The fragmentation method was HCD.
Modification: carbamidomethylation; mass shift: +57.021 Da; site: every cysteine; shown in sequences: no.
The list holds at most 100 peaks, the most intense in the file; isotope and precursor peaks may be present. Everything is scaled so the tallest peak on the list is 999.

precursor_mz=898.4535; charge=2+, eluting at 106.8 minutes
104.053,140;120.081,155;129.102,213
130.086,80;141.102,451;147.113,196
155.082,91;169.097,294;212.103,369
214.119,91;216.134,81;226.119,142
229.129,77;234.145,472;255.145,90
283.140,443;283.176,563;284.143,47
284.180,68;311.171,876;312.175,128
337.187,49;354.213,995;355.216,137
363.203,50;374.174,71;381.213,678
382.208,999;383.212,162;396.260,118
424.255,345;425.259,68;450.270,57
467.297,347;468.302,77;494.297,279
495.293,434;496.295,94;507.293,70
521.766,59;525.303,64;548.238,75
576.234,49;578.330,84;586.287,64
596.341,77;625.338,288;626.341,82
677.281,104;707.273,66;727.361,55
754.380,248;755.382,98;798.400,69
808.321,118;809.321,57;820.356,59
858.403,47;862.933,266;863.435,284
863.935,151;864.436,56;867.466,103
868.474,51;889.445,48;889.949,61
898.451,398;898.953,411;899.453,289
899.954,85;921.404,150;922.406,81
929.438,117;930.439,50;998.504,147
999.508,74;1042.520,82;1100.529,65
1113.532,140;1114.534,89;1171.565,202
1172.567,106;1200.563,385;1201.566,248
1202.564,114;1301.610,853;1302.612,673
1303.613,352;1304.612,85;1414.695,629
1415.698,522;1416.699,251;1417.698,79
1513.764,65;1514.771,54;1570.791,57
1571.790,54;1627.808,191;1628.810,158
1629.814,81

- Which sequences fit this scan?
  APGGVITSDMIEMIFSK 99%

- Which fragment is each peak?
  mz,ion
104.053,imm M
120.081,imm F
129.102,y1-H2O
130.086,y1-NH3
141.102,a2
147.113,y1
155.082,internal-PG
169.097,b2
212.103,internal-PGG
214.119,internal-GGV
216.134,y2-H2O
226.119,b3
234.145,y2
255.145,a4
283.140,b4
284.143,b4+i
311.171,internal-PGGV
312.175,internal-PGGV+i
354.213,a5
355.216,a5+i
363.203,y3-H2O
374.174,internal-MIE
381.213,y3
382.208,b5
383.212,b5+i
424.255,internal-PGGVI
425.259,internal-PGGVI+i
467.297,a6
468.302,a6+i
494.297,y4
495.293,b6
496.295,b6+i
525.303,internal-PGGVIT
578.330,b7-H2O
596.341,b7
625.338,y5
626.341,y5+i
754.380,y6
755.382,y6+i
798.400,b9
862.933,y16²⁺
863.435,y16²⁺+i
863.935,y16²⁺+2i
864.436,y16²⁺+3i
867.466,y7
868.474,y7+i
889.445,precursor-H2O²⁺
889.949,precursor-H2O²⁺+i
898.451,precursor²⁺
898.953,precursor²⁺+i
899.453,precursor²⁺+2i
899.954,precursor²⁺+3i
929.438,b10
930.439,b10+i
998.504,y8
999.508,y8+i
1042.520,b11
1113.532,y9
1114.534,y9+i
1171.565,b12
1172.567,b12+i
1200.563,y10
1201.566,y10+i
1202.564,y10+2i
1301.610,y11
1302.612,y11+i
1303.613,y11+2i
1304.612,y11+3i
1414.695,y12
1415.698,y12+i
1416.699,y12+2i
1417.698,y12+3i
1513.764,y13
1514.771,y13+i
1570.791,y14
1571.790,y14+i
1627.808,y15
1628.810,y15+i
1629.814,y15+2i

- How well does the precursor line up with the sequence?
  Theory gives m/z 898.4521; the error is then +1.6 ppm.

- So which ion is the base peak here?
  The peak at m/z 382.208 comes from b5, that is, the first 5 residues (APGGV), charge 1+.

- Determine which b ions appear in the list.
  b2, b3, b4, b5, b6, b7, b9, b10, b11 and b12.